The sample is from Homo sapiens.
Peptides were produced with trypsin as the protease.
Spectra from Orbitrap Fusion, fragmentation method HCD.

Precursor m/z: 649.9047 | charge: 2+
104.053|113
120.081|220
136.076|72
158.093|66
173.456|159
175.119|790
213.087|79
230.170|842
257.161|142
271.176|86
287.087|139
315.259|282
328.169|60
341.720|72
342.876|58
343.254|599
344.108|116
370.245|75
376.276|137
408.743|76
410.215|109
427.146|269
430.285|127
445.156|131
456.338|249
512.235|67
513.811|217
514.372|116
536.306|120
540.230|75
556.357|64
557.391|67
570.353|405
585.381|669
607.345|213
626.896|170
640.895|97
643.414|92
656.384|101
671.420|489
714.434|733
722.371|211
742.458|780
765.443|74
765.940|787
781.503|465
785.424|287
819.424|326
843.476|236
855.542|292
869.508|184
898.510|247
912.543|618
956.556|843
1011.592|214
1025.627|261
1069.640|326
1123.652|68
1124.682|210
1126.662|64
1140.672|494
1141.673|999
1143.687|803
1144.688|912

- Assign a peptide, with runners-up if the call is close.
  (tmt)-LLEPVMIVR
Estimated probability: 99%

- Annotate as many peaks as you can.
  104.05 = imm. M, 158.09 = y1-NH3, 175.12 = y1, 230.17 = whole tag, 257.16 = y2-NH3, 315.26 = a1, 328.17 = int(PVM), 343.25 = b1, 370.25 = y3-NH3, 456.34 = b2, 557.39 = a3, 585.38 = b3, 714.43 = y6, 781.50 = b5, 843.48 = y7, 912.54 = b6, 956.56 = y8, 1025.63 = b7
Probable second peptide in the scan: (tmt)-LSPEELLLR, 2+, precursor 649.90. Ions: 430.29 = b2, 514.37 = y4, 643.41 = y5, 656.38 = b4, 785.42 = b5, 869.51 = y7, 898.51 = b6, 1011.59 = b7, 1124.68 = b8